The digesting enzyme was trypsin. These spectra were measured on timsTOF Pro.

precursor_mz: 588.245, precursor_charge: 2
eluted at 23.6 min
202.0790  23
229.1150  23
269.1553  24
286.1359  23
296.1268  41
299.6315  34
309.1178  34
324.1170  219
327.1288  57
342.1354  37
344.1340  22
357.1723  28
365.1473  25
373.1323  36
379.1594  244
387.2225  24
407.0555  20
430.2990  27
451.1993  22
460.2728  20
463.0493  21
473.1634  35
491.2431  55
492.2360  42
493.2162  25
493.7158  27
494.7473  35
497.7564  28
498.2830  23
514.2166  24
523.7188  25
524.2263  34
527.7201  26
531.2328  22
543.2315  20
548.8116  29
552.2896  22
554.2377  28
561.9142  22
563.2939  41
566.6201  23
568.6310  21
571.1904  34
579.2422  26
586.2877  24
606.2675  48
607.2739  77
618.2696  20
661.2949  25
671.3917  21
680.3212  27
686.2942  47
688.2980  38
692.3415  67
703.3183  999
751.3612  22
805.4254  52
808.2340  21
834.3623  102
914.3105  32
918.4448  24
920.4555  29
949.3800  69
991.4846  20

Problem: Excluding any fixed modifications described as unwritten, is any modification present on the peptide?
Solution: No modification to report.

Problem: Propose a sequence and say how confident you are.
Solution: {"EPDMPDNMAR": "very high, 99%"}

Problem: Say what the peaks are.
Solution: {"b3-18": 324.1170, "internal PDN": 327.1288, "b3": 342.1354, "b4": 473.1634, "y4": 491.2431, "y9^2": 523.7188, "parent-18^2": 579.2422, "y5": 606.2675, "y6-17": 686.2942, "y6": 703.3183, "y7": 834.3623, "y8": 949.3800}

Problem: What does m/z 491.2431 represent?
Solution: The ion observed at m/z 491.2431 is y4. It represents the last 4 residues (NMAR), charge 1+.